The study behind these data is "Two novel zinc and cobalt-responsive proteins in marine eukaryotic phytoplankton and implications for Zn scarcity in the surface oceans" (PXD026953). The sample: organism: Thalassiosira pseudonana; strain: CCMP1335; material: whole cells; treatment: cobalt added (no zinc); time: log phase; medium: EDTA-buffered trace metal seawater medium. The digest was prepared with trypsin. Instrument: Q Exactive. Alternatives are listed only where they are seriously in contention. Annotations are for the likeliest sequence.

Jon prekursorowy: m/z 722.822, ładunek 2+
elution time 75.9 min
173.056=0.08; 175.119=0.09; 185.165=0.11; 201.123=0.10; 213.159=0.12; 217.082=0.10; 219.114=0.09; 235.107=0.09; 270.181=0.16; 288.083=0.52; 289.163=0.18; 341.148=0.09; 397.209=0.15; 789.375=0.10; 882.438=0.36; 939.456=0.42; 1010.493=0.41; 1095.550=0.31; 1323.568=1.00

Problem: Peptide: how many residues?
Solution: 13 amino acid residues.

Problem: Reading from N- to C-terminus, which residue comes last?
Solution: Lysine [K].

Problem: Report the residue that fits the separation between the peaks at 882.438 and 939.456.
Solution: Subtraction gives 57.018, which matches the residue mass of glycine (G) (57.021).

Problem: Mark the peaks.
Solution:
ion	m/z
y3	397.209
y7	882.438
y8	939.456
y9	1010.493
b2	173.056
b3	288.083
internal FA	219.114

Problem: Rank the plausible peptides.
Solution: DGDFAGPTTWSYK
Conf.: 99%

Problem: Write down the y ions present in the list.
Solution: y3, y7, y8 and y9.

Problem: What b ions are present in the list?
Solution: b2 and b3.

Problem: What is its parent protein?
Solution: Uncharacterized protein (THAPSDRAFT_22994, B8C575, Thalassiosira pseudonana), residues 248 to 260.